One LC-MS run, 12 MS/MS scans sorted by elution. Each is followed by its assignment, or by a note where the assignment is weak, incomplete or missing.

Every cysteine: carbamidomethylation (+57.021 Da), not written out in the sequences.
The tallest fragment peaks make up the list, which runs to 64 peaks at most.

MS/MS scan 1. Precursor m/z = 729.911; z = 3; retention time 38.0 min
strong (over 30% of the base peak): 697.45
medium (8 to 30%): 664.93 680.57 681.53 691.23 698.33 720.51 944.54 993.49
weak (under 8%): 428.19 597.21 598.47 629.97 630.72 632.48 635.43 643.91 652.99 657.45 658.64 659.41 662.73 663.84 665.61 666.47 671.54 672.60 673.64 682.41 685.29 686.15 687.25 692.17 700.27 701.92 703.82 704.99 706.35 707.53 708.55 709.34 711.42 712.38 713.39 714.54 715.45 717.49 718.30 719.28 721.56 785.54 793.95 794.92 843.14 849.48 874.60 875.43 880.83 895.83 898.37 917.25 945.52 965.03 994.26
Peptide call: AMGDEDS[+79.9663]DESGGGS[+79.9663]PKPS[+79.9663]PK - 20% or AMGDEDS[+79.9663]DES[+79.9663]GGGS[+79.9663]PKPSPK - 15% or AMGDEDSDES[+79.9663]GGGS[+79.9663]PKPS[+79.9663]PK - 5% or AMGDEDS[+79.9663]DES[+79.9663]GGGSPKPS[+79.9663]PK - 5%
These differ only in where the modification sits.
Labelled peaks, taking the likeliest candidate: 993.49 [y18^2], 652.99 [y13-H3PO4^2], 793.95 [y15-H3PO4^2], 944.54 [y18-H3PO4^2], 697.45 [parent-H3PO4^3]

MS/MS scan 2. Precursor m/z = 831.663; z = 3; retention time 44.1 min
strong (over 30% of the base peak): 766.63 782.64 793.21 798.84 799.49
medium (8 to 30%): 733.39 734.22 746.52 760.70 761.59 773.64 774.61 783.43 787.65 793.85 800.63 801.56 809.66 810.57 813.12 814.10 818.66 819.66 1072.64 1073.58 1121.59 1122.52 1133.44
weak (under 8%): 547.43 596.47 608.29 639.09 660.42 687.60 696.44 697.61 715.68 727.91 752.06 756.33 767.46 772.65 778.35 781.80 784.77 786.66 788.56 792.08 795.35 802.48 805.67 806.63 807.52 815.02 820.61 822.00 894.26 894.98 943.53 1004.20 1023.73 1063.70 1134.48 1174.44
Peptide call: NHPGSDTS[+79.9663]PEAEAS[+79.9663]S[+79.9663]GGGGVALKK - 65% or NHPGSDT[+79.9663]SPEAEAS[+79.9663]S[+79.9663]GGGGVALKK - 15%
These differ only in where the modification sits.
Protein's organism: Mus musculus
Labelled peaks, taking the likeliest candidate: 696.44 [y14^2], 809.66 [y16^2], 943.53 [y18^2], 1121.59 [y22^2], 793.85 [y23^3], 608.29 [b6], 547.43 [y12-H3PO4^2], 778.35 [b8-H3PO4], 760.70 [y15^2 or y16-H3PO4^2], 1072.64 [y22-H3PO4^2 or y21^2], 799.49 [parent-H3PO4^3]

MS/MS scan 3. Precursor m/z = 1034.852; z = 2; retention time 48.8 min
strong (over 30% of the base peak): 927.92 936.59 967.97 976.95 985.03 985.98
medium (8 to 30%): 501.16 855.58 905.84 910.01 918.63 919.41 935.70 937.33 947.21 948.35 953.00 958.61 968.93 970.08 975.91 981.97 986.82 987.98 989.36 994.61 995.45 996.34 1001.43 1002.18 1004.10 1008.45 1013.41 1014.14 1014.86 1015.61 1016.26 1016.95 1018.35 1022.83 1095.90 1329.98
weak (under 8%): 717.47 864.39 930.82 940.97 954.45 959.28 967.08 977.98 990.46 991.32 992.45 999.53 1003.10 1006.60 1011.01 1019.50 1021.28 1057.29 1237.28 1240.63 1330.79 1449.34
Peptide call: none found

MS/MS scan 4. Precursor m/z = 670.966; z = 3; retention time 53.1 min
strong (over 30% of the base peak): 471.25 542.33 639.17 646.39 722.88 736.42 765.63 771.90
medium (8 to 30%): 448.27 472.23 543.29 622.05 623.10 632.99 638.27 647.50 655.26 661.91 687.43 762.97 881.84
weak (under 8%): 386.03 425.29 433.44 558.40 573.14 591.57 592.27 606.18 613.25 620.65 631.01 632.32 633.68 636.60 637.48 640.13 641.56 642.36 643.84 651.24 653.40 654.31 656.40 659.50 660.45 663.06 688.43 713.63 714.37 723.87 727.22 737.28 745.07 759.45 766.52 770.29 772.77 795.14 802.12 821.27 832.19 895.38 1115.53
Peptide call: unidentified

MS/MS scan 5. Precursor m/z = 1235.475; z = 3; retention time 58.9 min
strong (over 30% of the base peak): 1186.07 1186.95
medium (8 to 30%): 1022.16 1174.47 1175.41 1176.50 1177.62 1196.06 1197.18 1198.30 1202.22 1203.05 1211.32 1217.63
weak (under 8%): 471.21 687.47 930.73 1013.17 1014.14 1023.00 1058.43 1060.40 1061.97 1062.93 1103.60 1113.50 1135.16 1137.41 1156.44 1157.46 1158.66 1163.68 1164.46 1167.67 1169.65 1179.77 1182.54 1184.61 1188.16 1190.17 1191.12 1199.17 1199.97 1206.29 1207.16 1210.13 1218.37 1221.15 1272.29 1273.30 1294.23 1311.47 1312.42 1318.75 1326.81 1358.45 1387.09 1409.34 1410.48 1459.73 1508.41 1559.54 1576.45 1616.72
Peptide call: EADEEDS[+79.9663]DEETS[+79.9663]YPERSEQEEELESEPGVAK isolated at M+2 - 50% or EADEEDS[+79.9663]DEET[+79.9663]SYPERSEQEEELESEPGVAK isolated at M+2 - 15% or EADEEDS[+79.9663]DEETSYPERS[+79.9663]EQEEELESEPGVAK isolated at M+2 - 10% or EADEEDS[+79.9663]DEETSY[+79.9663]PERSEQEEELESEPGVAK isolated at M+2 - 5%
These differ only in where the modification sits.
Labelled peaks, taking the likeliest candidate: 471.21 [y5], 687.47 [y7], 1058.43 [y10], 1103.60 [y19^2], 1169.65 [y11-H2O], 1211.32 [b10-H2O], 1312.42 [b11-H2O], 1459.73 [b24-H3PO4^2], 1022.16 [y18^2 or b16^2], 1202.22 [parent-H3PO4^3]

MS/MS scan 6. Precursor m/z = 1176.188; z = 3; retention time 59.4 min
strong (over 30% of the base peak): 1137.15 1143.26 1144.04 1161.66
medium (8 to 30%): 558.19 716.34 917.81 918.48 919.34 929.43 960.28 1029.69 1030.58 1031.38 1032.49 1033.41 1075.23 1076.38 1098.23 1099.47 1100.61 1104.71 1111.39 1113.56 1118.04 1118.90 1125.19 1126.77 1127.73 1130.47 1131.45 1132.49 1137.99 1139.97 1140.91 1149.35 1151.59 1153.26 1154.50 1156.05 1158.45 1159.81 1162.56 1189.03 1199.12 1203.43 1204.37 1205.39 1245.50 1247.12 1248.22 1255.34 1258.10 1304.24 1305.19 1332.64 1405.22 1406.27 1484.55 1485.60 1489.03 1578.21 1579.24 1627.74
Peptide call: REESPM[+15.9949]DVDQPS[+79.9663]PSAQDTQSIVISDGTPQGEK isolated at M+2 - 65% or REESPM[+15.9949]DVDQPSPS[+79.9663]AQDTQSIVISDGTPQGEK isolated at M+2 - 10% or REESPM[+15.9949]DVDQPSPSAQDT[+79.9663]QSIVISDGTPQGEK isolated at M+2 - 5% or REESPM[+15.9949]DVDQPSPSAQDTQS[+79.9663]IVISDGTPQGEK isolated at M+2 - 5%
These differ only in where the modification sits.
Protein's organism: Mus musculus
Labelled peaks, taking the likeliest candidate: 558.19 [y5], 716.34 [y7], 918.48 [y9], 1031.38 [y10], 1130.47 [y11], 1029.69 [y20^2], 1161.66 [y22^2], 1332.64 [y25^2], 960.28 [b8], 1075.23 [b9], 1203.43 [b10], 1098.23 [b19^2], 1304.24 [b23^2], 1405.22 [b25^2], 1484.55 [b27^2], 1189.03 [b21-H2O^2], 1255.34 [b23-H3PO4^2], 1143.26 [parent-H3PO4^3], 919.34 [y9 M+1], 1032.49 [y10 M+1], 1204.37 [b10 M+1]

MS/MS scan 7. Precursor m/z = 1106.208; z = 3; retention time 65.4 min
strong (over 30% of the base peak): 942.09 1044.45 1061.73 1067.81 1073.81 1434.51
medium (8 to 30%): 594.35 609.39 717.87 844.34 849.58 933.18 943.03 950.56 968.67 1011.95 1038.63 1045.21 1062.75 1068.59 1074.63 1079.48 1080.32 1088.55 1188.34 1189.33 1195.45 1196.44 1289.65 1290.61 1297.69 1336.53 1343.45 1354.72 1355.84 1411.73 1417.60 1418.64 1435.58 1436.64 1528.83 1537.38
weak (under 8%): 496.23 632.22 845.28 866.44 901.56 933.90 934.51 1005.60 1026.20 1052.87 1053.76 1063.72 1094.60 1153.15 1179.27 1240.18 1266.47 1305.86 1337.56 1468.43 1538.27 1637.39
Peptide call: ADPVLLNN[+0.9840]HSNLKPAPTVPAAPSSPDAT[+79.9663]SEPK - 60% or ADPVLLN[+0.9840]NHSNLKPAPTVPAAPSSPDAT[+79.9663]SEPK - 25%
Protein's organism: Mus musculus
Labelled peaks, taking the likeliest candidate: 1195.45 [y11], 1266.47 [y12], 1434.51 [y14], 717.87 [y14^2], 866.44 [y17^2], 950.56 [y19^2], 1240.18 [y24^2], 1297.69 [y25^2], 1354.72 [y26^2], 496.23 [b5], 609.39 [b6], 1289.65 [b12], 942.09 [b18^2], 1026.20 [b20^2], 1061.73 [b21^2], 1537.38 [b30^2], 1080.32 [y10-H2O], 1336.53 [y14-H3PO4], 901.56 [y19-H3PO4^2], 1005.60 [y20-H2O^2], 1305.86 [y26-H3PO4^2], 1418.64 [y28-H3PO4^2], 933.18 [b18-H2O^2], 1188.34 [b24-H2O^2], 1044.45 [y30^3 or b10-H2O], 1417.60 [b13 or y14-NH3], 1073.81 [parent-H3PO4^3], 1196.44 [y11 M+1], 1290.61 [b12 M+1]

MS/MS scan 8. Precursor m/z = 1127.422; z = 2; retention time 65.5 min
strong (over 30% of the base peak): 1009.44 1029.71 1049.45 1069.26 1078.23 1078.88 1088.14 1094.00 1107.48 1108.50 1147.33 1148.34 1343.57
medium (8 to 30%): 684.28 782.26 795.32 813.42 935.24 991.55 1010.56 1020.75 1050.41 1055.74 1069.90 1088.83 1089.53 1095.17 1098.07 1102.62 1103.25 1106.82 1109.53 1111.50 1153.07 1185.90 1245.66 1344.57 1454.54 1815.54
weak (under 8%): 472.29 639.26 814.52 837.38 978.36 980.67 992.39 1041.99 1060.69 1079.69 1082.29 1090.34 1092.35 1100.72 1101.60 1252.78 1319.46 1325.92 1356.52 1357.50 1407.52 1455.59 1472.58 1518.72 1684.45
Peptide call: ASLS[+79.9663]PMDEPVPDS[+79.9663]ES[+79.9663]PVEK - 85% or AS[+79.9663]LSPMDEPVPDS[+79.9663]ES[+79.9663]PVEK - 10%
These differ only in where the modification sits.
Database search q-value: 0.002
Protein's organism: Mus musculus
Labelled peaks, taking the likeliest candidate: 472.29 [y4], 935.24 [y7], 1147.33 [y9], 1343.57 [y11], 1472.58 [y12], 1815.54 [y15], 782.26 [b7], 1107.48 [b10], 1319.46 [b12], 837.38 [y7-H3PO4], 1049.45 [y9-H3PO4], 1245.66 [y11-H3PO4], 1454.54 [y12-H2O], 684.28 [b7-H3PO4], 813.42 [b8-H3PO4], 1009.44 [b10-H3PO4], 1089.53 [b10-H2O], 1684.45 [b15-H3PO4], 1078.23 [parent-H3PO4^2], 814.52 [b8-H3PO4 M+1], 1010.56 [b10-H3PO4 M+1], 1090.34 [b10-H2O M+1], 1108.50 [b10 M+1], 1148.34 [y9 M+1], 1344.57 [y11 M+1]

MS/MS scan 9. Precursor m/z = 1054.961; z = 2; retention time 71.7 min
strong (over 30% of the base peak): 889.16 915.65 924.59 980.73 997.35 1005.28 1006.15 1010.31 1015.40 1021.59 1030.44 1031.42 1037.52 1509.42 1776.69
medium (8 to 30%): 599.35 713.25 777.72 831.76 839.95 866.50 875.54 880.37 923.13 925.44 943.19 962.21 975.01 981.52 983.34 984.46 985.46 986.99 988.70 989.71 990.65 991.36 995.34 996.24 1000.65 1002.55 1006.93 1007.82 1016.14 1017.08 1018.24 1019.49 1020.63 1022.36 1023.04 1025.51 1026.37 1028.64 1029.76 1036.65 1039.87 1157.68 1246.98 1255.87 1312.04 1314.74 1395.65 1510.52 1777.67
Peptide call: EAAGGNDS[+79.9663]SGATSPINPAVALE isolated at M+1 - 35% or EAAGGNDSS[+79.9663]GATSPINPAVALE isolated at M+1 - 30% or EAAGGNDSSGATS[+79.9663]PINPAVALE isolated at M+1 - 15%
These differ only in where the modification sits.
Labelled peaks, taking the likeliest candidate: 599.35 [y6], 713.25 [y7], 1010.31 [y10], 997.35 [b11], 1509.42 [b16], 1776.69 [b19], 1395.65 [y15-H3PO4 or b15], 1005.28 [parent-H3PO4^2], 1777.67 [b19 M+1]

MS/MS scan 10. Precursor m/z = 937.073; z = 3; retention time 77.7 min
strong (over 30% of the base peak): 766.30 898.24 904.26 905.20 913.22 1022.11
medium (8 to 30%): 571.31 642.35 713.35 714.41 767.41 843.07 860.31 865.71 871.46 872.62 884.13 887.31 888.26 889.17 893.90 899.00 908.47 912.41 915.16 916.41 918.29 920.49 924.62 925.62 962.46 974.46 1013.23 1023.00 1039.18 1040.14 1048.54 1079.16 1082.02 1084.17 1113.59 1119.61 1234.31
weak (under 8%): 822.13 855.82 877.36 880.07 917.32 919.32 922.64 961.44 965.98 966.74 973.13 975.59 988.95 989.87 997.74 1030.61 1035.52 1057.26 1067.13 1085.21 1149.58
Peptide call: ILDPDPDPPS[+79.9663]PES[+79.9663]PTETFAAPAEVR isolated at M+1 - 70% or ILDPDPDPPS[+79.9663]PESPT[+79.9663]ETFAAPAEVR isolated at M+1 - 10% or ILDPDPDPPSPES[+79.9663]PT[+79.9663]ETFAAPAEVR isolated at M+1 - 5%
These differ only in where the modification sits.
Protein's organism: Mus musculus
Labelled peaks, taking the likeliest candidate: 571.31 [y5], 642.35 [y6], 713.35 [y7], 961.44 [y9], 1022.11 [y18^2], 1234.31 [y22^2], 766.30 [b7], 1048.54 [b18^2], 1084.17 [b19^2], 1030.61 [y19-H3PO4^2], 965.98 [b17-H2O^2], 860.31 [y8 or b15^2], 1079.16 [y20-H3PO4^2 or y19^2], 904.26 [parent-H3PO4^3], 714.41 [y7 M+1]

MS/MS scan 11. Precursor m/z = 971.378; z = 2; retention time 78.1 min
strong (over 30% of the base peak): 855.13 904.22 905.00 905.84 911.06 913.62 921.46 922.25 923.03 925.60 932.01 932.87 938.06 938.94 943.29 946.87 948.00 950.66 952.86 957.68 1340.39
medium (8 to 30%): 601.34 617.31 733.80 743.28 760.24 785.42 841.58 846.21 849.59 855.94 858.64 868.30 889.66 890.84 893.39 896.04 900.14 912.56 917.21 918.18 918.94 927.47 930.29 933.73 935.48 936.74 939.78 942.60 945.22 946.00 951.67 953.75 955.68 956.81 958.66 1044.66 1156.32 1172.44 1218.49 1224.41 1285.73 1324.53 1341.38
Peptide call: no confident match

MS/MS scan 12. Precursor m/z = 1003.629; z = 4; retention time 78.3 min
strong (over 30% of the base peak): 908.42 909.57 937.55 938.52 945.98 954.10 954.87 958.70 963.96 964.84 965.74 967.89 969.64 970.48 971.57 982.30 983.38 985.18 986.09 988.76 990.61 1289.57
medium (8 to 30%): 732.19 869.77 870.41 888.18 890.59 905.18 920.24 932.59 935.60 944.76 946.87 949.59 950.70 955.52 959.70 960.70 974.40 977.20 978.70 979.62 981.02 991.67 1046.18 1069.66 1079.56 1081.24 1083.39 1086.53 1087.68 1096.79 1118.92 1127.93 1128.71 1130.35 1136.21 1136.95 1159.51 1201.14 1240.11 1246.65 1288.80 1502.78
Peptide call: CDVQEDS[+79.9663]EGSETDDNKDST[+79.9663]PFEDNEVQDEFLEK isolated at M+1 - 15% or CDVQEDS[+79.9663]EGS[+79.9663]ETDDNKDSTPFEDNEVQDEFLEK isolated at M+1 - 10% or CDVQEDSEGS[+79.9663]ETDDNKDST[+79.9663]PFEDNEVQDEFLEK isolated at M+1 - 5% or CDVQEDS[+79.9663]EGSETDDNKDS[+79.9663]TPFEDNEVQDEFLEK isolated at M+1 - 5%
These differ only in where the modification sits.
Labelled peaks, taking the likeliest candidate: 908.42 [y7], 1502.78 [b25^2], 954.10 [b17-H3PO4^2], 1127.93 [b19-H2O^2]

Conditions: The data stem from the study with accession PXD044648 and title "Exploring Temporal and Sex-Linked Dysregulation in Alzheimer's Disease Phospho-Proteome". This one is from Mus musculus. Hippocampus lysed in 2% SDS with protease/phosphatase inhibitors, FASP digestion with LysC/trypsin, C18 desalting, TiO2 phosphopeptide enrichment; 300 ng injected, randomized; NanoAcquity UPLC with Orbitrap Elite LC-MS/MS. Sample conditions: material: hippocampus; time: 9 months of age; extract: TiO2-enriched phosphopeptides. The proteins were cleaved with trypsin. Acquisition: CID on LTQ Orbitrap Elite. MS2 resolution: low (0.5 m/z tolerance).